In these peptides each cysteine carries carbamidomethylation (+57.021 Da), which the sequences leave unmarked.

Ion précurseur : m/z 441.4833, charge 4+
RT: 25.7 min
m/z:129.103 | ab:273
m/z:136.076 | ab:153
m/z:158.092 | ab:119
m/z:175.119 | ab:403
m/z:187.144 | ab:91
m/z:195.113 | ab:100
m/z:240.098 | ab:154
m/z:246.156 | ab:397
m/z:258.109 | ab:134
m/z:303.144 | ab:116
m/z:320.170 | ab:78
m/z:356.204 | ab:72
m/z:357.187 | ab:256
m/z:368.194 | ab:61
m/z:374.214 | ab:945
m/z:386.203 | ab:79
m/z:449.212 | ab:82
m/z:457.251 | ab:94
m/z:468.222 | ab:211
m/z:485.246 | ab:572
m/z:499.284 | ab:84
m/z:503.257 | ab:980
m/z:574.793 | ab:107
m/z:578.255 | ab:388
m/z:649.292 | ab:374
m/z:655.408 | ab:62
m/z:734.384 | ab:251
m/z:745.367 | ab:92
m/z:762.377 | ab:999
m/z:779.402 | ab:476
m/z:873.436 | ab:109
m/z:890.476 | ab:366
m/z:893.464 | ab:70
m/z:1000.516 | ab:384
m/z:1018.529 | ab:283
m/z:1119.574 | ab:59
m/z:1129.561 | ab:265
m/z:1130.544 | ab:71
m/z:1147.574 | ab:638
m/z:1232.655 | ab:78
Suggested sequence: YREEALKQELEQAR (confidence 0.99)
Modified residues: none; Formula: C75H123N23O26; Error: +1.8 ppm; Backbone bonds with an ion: 12 of 13; Taxon: Sordaria macrospora; Observed mass: 1761.904 Da; Order not shown by the fragments: Y1-R2
Annotated peaks: 136.076 = Imm-Y | 158.092 = y1-NH3 | 175.119 = y1 | 240.098 = QE-H2O internal | 246.156 = y2 | 258.109 = QE internal | 303.144 = b2-NH3 | 320.170 = b2 | 356.204 = y3-H2O | 357.187 = y3-NH3 | 368.194 = KQE-H2O internal | 374.214 = y3 | 386.203 = KQE internal | 449.212 = b3 | 485.246 = y4-H2O | 499.284 = LKQE internal | 503.257 = y4 | 578.255 = b4 | 649.292 = b5 | 734.384 = a6 | 762.377 = b6 | 873.436 = y7 | 890.476 = b7 | 1000.516 = b8-H2O | 1018.529 = b8 | 1119.574 = a9 | 1129.561 = b9-H2O | 1130.544 = b9-NH3 | 1147.574 = b9

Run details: Sample: Sordaria macrospora. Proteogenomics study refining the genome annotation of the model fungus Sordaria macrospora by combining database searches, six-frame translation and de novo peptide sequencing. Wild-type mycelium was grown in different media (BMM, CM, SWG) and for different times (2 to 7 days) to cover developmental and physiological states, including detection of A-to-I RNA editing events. Sample conditions: strain: R19027 (wild type); genotype: wild type; genome: PRJNA391581; material: mycelium; time: 7 days; medium: BMM liquid medium; method: trypsin digestion, pH 8. For digestion, trypsin was used.